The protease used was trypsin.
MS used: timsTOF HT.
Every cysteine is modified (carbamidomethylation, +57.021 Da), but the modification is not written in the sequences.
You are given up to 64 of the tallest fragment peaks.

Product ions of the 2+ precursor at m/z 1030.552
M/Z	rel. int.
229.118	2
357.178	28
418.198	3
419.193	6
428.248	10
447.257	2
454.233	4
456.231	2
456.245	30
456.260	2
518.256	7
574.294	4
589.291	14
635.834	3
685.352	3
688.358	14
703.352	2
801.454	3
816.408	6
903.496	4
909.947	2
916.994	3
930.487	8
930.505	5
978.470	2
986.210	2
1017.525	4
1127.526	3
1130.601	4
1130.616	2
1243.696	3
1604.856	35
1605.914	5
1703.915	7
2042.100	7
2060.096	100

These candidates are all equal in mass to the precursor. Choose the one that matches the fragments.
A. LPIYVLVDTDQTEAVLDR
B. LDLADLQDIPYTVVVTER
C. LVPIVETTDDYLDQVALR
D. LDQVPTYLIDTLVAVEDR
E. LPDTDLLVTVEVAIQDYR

D, peptide LDQVPTYLIDTLVAVEDR. In terms of matched b and y ions, the counts are 1 for A, 1 for B, 0 for C, 14 for D and 0 for E.

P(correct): 99%
Assignments: {"229.118": "b2", "357.178": "b3", "419.193": "y3", "428.248": "a4", "456.245": "b4", "518.256": "y4", "589.291": "y5", "688.358": "y6", "801.454": "y7", "930.487": "b8", "1017.525": "y9", "1130.601": "y10", "1243.696": "y11", "1604.856": "y14", "1703.915": "y15", "2060.096": "precursor"}